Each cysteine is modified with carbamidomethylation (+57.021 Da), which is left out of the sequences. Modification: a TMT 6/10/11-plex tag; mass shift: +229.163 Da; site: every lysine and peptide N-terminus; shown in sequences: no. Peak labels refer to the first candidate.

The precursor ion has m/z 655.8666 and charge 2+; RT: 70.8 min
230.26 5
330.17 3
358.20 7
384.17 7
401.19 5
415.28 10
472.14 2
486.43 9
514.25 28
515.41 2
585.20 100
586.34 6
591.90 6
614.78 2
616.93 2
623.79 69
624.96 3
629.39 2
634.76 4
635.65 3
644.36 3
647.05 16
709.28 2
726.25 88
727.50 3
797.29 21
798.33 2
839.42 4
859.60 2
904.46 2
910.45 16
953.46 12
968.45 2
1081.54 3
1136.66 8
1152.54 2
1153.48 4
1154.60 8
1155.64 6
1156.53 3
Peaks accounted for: 401.19: y3 | 472.14: y4 | 585.20: y5 | 797.29: y7 | 953.46: y9 | 358.20: b1 | 415.28: b2 | 514.25: b3 | 726.25: b5 | 839.42: b6 | 910.45: b7 | 1136.66: b9 | 384.17: y3-NH3 | 709.28: b5-NH3 | 330.17: a1 | 486.43: a3 | 647.05: p-H2O++ | 515.41: b3 13C | 586.34: y5 13C | 798.33: y7 13C
Call: QGVPDLAPER
Conf.: confident
Runners-up: -
Mods: only the fixed ones | Theoretical neutral mass: 1309.7193 Da | Cleavages seen: 7 of 9 | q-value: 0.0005 | Protein match: Uncharacterized protein (PAPYR_4395, A0ABQ8UMX7) | Residues: 276-285 | Species: Paratrimastix pyriformis | Precursor neutral mass: 1309.719 Da | Residues whose order the peaks leave open: P4-D5, P8-E9

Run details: Taxonomy: Paratrimastix pyriformis. Conditions of this sample: material: cells; tmt channels: differential centrifugation subcellular fractions (LOPIT). Digestion protease: trypsin. Data were collected with CID fragmentation on Orbitrap Fusion. Expect fragment mass errors of up to 0.5 m/z.